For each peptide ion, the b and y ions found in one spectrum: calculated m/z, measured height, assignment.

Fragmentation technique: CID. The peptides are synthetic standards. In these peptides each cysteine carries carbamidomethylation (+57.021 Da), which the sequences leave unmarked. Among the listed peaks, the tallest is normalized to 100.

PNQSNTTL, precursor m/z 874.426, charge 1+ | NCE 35
1. mass=340.162, height=58 [b3]
2. mass=427.194, height=34 [b4]
3. mass=448.240, height=2 [y4]
4. mass=535.272, height=14 [y5]
5. mass=541.237, height=66 [b5]
6. mass=642.284, height=54 [b6]
7. mass=663.331, height=28 [y6]
8. mass=743.332, height=100 [b7]
9. mass=777.374, height=22 [y7]

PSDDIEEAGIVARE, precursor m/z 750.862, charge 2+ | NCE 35
1. mass=300.119, height=10 [b3]
2. mass=304.162, height=5 [y2]
3. mass=358.208, height=1 [y7^2]
4. mass=375.199, height=20 [y3]
5. mass=415.146, height=43 [b4]
6. mass=474.267, height=52 [y4]
7. mass=528.230, height=21 [b5]
8. mass=587.351, height=13 [y5]
9. mass=644.373, height=70 [y6]
10. mass=657.273, height=16 [b6]
11. mass=677.336, height=56 [b13^2]
12. mass=702.336, height=2 [y13^2]
13. mass=715.410, height=53 [y7]
14. mass=786.315, height=14 [b7]
15. mass=844.452, height=61 [y8]
16. mass=857.352, height=23 [b8]
17. mass=914.374, height=8 [b9]
18. mass=973.495, height=100 [y9]
19. mass=1027.458, height=20 [b10]
20. mass=1086.579, height=29 [y10]
21. mass=1126.526, height=12 [b11]
22. mass=1197.563, height=5 [b12]
23. mass=1201.606, height=11 [y11]
24. mass=1316.633, height=16 [y12]
25. mass=1403.665, height=10 [y13]

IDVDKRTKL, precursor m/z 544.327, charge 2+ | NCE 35
1. mass=229.118, height=9 [b2]
2. mass=260.197, height=1 [y2]
3. mass=323.224, height=16 [y5^2]
4. mass=328.187, height=2 [b3]
5. mass=361.245, height=2 [y3]
6. mass=380.737, height=4 [y6^2]
7. mass=430.272, height=66 [y7^2]
8. mass=443.214, height=14 [b4]
9. mass=478.780, height=100 [b8^2]
10. mass=487.785, height=64 [y8^2]
11. mass=517.346, height=10 [y4]
12. mass=645.441, height=30 [y5]
13. mass=727.410, height=3 [b6]
14. mass=760.468, height=12 [y6]
15. mass=828.457, height=2 [b7]
16. mass=859.536, height=6 [y7]
17. mass=974.563, height=3 [y8]

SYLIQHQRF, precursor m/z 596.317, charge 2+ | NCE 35
1. mass=251.103, height=46 [b2]
2. mass=294.156, height=2 [y4^2]
3. mass=322.187, height=15 [y2]
4. mass=358.185, height=2 [y5^2]
5. mass=364.187, height=61 [b3]
6. mass=414.727, height=20 [y6^2]
7. mass=450.246, height=47 [y3]
8. mass=471.269, height=67 [y7^2]
9. mass=477.271, height=12 [b4]
10. mass=513.778, height=61 [b8^2]
11. mass=552.801, height=9 [y8^2]
12. mass=587.305, height=93 [y4]
13. mass=605.329, height=2 [b5]
14. mass=715.363, height=100 [y5]
15. mass=742.388, height=18 [b6]
16. mass=828.448, height=51 [y6]
17. mass=870.447, height=10 [b7]
18. mass=941.532, height=18 [y7]